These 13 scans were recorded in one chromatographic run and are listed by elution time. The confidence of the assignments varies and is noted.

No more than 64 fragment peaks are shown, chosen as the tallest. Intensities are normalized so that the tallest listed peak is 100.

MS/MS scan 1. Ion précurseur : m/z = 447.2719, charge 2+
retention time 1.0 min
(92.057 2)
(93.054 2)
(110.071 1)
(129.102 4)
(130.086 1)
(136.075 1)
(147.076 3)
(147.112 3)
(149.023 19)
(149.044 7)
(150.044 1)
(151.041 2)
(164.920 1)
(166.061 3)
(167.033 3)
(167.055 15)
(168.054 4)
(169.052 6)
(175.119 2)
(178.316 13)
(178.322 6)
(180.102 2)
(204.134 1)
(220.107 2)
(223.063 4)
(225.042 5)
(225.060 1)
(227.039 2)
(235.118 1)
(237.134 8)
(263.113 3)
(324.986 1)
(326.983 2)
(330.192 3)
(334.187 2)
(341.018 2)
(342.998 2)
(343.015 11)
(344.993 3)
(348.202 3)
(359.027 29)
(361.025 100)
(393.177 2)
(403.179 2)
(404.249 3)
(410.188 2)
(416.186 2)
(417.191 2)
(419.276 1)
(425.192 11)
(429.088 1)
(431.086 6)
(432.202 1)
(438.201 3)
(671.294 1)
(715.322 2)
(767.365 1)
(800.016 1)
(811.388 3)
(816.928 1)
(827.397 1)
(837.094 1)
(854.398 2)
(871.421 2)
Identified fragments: no ion series assigned
Match: no confident match
Precursor neutral mass: 892.529 Da

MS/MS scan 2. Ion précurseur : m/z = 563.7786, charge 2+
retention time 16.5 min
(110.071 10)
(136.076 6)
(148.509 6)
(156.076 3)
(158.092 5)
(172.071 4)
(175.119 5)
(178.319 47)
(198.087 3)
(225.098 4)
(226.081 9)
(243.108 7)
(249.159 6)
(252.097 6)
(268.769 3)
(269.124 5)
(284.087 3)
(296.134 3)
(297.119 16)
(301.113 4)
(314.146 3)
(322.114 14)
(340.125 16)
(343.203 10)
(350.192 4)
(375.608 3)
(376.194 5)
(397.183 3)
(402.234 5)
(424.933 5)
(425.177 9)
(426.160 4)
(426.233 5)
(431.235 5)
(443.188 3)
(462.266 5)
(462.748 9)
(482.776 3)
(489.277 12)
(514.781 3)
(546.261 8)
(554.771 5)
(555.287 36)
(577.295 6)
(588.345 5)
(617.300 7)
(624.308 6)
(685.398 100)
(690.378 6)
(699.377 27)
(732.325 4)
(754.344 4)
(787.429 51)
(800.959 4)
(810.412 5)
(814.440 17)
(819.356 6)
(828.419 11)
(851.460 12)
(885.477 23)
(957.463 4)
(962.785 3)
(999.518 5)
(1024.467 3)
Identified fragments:
y7	787.429
b3	340.125
b3-H2O	322.114
immonium H	110.071
y8++	462.748
y5	577.295
y6	690.378
y1	175.119
y1-NH3	158.092
y4	462.266
prec-H2O++	554.771
Match: SDHPIDISSR [50%]; alternatively SDHPIDLSSR [50%]
These differ only by I and L, which have the same mass.
Precursor neutral mass: 1125.543 Da
Likely interfering peptide: QNAEPVINSR (2+), giving b2 243.108, b3 314.146, y3 376.194, b4 443.188, y4 489.277, y5 588.345, y6 685.398, y7 814.440, y8 885.477, y9 999.518

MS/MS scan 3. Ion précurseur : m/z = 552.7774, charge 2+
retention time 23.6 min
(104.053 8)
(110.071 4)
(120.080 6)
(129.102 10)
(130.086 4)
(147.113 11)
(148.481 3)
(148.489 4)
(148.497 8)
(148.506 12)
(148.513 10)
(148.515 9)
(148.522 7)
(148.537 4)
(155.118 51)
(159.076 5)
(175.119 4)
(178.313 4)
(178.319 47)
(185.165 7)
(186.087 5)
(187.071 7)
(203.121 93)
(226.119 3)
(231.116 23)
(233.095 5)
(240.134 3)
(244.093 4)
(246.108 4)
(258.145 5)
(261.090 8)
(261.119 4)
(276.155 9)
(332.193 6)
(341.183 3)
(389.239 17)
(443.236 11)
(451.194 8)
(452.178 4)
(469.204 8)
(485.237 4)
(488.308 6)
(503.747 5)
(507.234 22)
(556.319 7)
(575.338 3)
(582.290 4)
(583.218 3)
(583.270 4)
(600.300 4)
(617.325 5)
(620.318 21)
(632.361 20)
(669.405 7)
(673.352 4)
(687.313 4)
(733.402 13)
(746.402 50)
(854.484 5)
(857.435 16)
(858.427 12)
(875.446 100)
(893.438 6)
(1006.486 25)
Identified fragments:
y4	507.234
y5	620.318
y6	733.402
y4-CH4SO	443.236
immonium M	104.053
b2	187.071
y5-CH4SO	556.319
y6-CH4SO	669.405
y8-CH4SO	854.484
a2	159.076
y1	175.119
b3	244.093
b5	485.237
Match: GEGQLLGQM(ox)R [85%]
Precursor mass error: +0.8 ppm | Matched intensity: 15% | Precursor neutral mass: 1103.540 Da
Likely interfering peptide: VMENGSVIEK (2+), giving y1 147.113, b2 231.116, y2 276.155, y3 389.239, y4 488.308, y5 575.338, y6 632.361, y7 746.402, y8 875.446, y9 1006.486

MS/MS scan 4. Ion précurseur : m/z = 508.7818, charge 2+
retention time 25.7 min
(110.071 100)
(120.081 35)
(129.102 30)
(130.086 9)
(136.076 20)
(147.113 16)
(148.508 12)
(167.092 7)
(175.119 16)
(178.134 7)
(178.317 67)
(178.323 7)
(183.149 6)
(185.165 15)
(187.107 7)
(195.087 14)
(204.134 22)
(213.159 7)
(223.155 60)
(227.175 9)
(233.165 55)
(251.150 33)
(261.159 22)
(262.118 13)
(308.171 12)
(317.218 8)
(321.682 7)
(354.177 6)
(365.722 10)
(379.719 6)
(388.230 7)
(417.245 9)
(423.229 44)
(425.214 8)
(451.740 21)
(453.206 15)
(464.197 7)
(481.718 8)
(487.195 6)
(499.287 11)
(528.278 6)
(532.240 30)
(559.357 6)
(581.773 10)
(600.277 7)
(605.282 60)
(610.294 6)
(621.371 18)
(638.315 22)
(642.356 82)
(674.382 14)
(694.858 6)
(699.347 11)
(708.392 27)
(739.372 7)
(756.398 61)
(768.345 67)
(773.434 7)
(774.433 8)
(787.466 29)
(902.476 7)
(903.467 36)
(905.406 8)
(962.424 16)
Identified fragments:
y6	642.356
y7	756.398
a2	233.165
y8	903.467
immonium F	120.081
y1-H2O	129.102
b2	261.159
y1	147.113
y1-NH3	130.086
y4	417.245
int PQQA	425.214
y7-NH3	739.372
y6++	321.682
y5-NH3	528.278
int PQQ	354.177
Match: IFNPQQAAK [85%]
Precursor mass error: +3.9 ppm | Matched intensity: 29% | Precursor neutral mass: 1015.549 Da
Likely interfering peptide: HILVTGHYGC(cam)GGVR (3+), giving y1 175.119, b2 251.150, y4 388.230, y6 605.282, b6 621.371, y7 768.345, y8 905.406, y9 962.424

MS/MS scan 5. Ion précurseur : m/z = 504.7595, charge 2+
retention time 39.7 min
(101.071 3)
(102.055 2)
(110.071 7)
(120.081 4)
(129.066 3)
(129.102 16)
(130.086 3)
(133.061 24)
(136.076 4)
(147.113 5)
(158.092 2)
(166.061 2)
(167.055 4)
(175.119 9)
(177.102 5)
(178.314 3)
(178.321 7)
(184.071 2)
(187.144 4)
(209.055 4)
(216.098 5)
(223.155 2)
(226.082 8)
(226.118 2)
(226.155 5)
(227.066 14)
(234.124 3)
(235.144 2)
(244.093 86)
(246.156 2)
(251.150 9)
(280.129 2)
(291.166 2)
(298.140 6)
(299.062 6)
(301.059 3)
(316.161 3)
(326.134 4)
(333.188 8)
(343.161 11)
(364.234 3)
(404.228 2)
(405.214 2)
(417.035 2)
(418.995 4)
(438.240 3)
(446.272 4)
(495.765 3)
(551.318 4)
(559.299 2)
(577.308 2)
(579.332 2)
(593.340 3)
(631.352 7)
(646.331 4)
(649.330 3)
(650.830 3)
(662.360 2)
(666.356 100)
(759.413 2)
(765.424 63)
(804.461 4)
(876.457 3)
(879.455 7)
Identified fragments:
y6	666.356
b2	244.093
y7	765.424
b2-NH3	227.066
b3	343.161
y1	175.119
b2-H2O	226.082
y3	333.188
a2	216.098
y4	446.272
immonium Y	136.076
b3-NH3	326.134
y6-NH3	649.330
y8-NH3	876.457
y3-NH3	316.161
y8-H2O++	438.240
immonium Q	101.071
y2	246.156
y1-NH3	158.092
Match: DQVYGLSAR [95%]
Precursor mass error: +0.8 ppm | Matched intensity: 63% | Precursor neutral mass: 1007.504 Da

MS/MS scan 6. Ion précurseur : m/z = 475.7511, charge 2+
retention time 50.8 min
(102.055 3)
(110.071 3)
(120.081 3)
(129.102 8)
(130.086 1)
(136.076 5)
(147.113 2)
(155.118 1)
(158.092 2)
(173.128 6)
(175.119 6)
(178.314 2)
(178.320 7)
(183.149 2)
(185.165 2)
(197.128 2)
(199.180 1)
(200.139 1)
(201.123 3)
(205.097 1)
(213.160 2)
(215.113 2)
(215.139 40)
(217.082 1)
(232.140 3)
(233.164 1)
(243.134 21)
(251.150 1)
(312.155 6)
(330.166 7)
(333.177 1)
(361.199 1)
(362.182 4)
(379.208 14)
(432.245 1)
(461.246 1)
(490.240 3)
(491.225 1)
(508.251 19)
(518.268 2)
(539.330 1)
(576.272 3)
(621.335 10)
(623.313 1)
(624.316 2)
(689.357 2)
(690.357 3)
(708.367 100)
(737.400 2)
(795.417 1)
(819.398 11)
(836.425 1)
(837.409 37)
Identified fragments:
y6	708.367
a2	215.139
y7	837.409
b2	243.134
y4	508.251
y3	379.208
y7-H2O	819.398
y5	621.335
b3	330.166
int SI-CO	173.128
b3-H2O	312.155
y1	175.119
y3-NH3	362.182
int SI	201.123
immonium E	102.055
immonium F	120.081
y6-H2O	690.357
y2	232.140
y4-H2O	490.240
y2-NH3	215.113
y1-NH3	158.092
int ES	217.082
y3-H2O	361.199
y4-NH3	491.225
int FG	205.097
Match: IESIEFGR [98%]
Precursor mass error: +0.8 ppm | Matched intensity: 84% | Precursor neutral mass: 949.488 Da

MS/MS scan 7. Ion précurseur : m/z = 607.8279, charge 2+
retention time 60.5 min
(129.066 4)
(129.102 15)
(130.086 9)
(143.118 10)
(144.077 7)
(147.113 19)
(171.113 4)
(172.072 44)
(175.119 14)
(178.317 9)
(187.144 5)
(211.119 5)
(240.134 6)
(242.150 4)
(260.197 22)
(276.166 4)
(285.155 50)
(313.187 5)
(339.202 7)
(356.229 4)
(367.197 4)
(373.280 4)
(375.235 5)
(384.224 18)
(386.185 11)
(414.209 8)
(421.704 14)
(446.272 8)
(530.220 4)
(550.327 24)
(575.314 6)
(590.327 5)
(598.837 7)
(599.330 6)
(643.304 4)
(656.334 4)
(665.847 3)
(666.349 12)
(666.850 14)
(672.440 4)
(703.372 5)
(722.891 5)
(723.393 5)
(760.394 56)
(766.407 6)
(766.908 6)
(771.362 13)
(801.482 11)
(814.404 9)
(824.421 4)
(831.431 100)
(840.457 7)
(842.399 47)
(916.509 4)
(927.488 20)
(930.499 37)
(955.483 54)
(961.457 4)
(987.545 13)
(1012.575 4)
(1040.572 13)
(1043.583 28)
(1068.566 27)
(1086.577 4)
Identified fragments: no ion series assigned
Match: none found
Precursor neutral mass: 1213.641 Da
Several fragments fit a peptide of similar m/z: ARADELIASLR (2+), giving y1 175.119, y3 375.235, b4 414.209, y4 446.272, b6 656.334, y6 672.440, y7 801.482, b8 840.457, y8 916.509, b9 927.488, y9 987.545, b10 1040.572

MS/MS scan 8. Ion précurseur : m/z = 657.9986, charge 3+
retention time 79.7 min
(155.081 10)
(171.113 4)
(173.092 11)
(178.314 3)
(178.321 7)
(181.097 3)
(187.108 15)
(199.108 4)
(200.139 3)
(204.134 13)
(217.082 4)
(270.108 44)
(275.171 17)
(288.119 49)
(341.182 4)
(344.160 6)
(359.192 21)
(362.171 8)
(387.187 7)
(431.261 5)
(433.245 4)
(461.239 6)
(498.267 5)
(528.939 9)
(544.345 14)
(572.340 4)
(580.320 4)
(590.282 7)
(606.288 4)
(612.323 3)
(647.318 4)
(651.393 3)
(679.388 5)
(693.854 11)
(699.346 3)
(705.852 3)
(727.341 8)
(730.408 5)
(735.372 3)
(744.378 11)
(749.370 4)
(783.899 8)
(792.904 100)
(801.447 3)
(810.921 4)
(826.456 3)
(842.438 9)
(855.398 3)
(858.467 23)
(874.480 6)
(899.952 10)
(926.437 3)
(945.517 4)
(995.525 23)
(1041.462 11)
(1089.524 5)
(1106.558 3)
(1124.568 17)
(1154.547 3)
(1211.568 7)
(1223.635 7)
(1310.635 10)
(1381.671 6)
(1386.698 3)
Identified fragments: no ion series assigned
Match: no confident match
Precursor neutral mass: 1970.974 Da
Several fragments fit a peptide of similar m/z: ATDVPTYVEHGAADLGVAGK (3+), giving b2 173.092, y2 204.134, y3 275.171, b3 288.119, b4 387.187, y5 431.261, y6 544.345, y8 730.408, y9 801.447, y10 858.467, y11 995.525, y12 1124.568, y13 1223.635, y14 1386.698

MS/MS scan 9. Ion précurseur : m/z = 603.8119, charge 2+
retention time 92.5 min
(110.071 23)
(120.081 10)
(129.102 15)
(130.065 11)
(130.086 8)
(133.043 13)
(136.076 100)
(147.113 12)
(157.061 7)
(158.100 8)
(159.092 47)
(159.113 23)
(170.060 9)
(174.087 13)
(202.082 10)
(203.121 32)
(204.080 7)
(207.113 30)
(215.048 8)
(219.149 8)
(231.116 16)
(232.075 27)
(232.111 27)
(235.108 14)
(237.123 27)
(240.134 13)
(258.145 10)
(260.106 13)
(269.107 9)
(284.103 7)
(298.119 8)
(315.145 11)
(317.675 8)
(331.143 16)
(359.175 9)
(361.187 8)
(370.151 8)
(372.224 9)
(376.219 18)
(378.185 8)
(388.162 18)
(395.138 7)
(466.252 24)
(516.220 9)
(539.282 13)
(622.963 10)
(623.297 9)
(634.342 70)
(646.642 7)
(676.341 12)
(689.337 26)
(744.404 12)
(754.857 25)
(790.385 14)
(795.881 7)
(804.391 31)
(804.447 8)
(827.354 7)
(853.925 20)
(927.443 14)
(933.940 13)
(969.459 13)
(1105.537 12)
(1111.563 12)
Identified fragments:
a2	207.113
b6-H2O	689.337
y1-H2O	129.102
b2	235.108
y1	147.113
y6	744.404
immonium F	120.081
y2-NH3	258.145
y3	372.224
y1-NH3	130.086
Match: SFLDPFQPQK [65%]
Precursor neutral mass: 1205.609 Da

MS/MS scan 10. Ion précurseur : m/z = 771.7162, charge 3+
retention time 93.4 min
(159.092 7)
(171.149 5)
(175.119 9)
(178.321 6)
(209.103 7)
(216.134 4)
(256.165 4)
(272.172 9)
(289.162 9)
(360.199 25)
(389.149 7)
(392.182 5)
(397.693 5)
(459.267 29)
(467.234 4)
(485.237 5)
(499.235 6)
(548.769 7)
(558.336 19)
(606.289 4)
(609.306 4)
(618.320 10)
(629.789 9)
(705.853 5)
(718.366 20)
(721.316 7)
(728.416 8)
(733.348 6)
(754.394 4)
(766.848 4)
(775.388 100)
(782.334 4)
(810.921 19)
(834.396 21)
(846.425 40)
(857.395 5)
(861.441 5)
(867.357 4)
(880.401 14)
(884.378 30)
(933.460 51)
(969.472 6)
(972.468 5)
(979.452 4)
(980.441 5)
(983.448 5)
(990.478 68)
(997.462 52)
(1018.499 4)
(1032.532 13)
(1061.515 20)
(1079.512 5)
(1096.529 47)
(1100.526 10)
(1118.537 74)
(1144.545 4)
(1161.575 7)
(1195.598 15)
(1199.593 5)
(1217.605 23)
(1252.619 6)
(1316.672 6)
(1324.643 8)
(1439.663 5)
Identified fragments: no ion series assigned
Match: none found
Precursor neutral mass: 2312.127 Da

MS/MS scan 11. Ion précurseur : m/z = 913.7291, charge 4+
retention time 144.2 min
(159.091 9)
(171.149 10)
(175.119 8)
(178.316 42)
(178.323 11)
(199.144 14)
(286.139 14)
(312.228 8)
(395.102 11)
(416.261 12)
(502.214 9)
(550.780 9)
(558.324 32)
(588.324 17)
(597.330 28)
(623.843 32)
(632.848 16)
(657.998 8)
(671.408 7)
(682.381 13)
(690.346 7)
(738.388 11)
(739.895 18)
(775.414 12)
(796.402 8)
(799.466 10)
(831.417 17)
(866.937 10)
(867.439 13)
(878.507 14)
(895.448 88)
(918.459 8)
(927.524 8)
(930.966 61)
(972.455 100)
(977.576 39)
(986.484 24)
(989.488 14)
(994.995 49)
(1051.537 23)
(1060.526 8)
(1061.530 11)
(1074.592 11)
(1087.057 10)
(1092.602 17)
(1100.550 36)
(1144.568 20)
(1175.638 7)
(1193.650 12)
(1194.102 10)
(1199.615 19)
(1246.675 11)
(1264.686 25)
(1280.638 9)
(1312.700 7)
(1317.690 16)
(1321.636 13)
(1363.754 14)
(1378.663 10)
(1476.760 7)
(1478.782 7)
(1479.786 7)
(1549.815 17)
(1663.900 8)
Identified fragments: no ion series assigned
Match: unknown
Precursor neutral mass: 3650.887 Da
Several fragments fit a peptide of similar m/z: VVIVTAHSAVDTAVDAIQAGAADYLVKPC(cam)SPDQLR (4+), giving y1 175.119, b2 199.144, b3 312.228, y3 416.261, b9 878.507, y8 972.455, b10 977.576, b11 1092.602, y9 1100.550, b12 1193.650, y10 1199.615, b13 1264.686, y11 1312.700, b14 1363.754, b15 1478.782, b16 1549.815

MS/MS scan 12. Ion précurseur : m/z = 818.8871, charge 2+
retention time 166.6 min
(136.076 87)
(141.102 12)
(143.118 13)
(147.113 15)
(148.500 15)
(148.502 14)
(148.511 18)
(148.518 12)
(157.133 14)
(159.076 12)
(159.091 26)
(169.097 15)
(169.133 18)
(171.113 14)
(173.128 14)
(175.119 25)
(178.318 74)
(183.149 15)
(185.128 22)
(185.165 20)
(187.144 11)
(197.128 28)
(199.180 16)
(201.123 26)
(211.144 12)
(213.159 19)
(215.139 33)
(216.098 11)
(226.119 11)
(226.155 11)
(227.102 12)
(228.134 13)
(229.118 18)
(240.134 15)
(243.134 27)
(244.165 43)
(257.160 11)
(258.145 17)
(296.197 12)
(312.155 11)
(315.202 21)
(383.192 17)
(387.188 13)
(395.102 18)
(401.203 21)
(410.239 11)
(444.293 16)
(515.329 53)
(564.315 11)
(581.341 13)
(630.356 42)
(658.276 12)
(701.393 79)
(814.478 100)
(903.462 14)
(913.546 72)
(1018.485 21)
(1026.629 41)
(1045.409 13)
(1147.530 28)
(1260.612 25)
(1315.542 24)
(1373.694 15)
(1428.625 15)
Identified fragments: no ion series assigned
Match: not identified
Precursor neutral mass: 1635.760 Da

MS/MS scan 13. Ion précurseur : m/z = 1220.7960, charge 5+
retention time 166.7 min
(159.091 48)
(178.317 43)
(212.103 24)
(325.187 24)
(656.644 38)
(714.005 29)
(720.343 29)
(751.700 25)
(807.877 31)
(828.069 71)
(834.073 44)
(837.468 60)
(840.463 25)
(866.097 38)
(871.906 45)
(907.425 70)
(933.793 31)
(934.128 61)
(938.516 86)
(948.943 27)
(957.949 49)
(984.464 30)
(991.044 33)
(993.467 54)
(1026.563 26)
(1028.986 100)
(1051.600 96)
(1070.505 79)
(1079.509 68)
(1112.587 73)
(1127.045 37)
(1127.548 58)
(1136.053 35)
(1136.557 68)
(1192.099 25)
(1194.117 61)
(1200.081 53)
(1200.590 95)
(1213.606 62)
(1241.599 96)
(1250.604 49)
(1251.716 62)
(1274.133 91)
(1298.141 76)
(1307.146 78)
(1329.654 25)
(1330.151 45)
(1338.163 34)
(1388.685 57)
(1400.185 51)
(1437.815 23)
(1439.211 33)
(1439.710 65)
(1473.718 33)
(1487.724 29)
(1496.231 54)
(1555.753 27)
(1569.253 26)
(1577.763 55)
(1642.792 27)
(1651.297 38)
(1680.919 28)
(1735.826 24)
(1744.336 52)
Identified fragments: no ion series assigned
Match: not identified
Precursor neutral mass: 6098.944 Da

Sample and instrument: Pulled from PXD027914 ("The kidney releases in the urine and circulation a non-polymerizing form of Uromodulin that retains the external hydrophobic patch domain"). Conditions of this sample: organism: Homo sapiens; method: Orbitrap Fusion Lumos, trypsin digest, EThcD. Digested with trypsin. The method of fragmentation was HCD.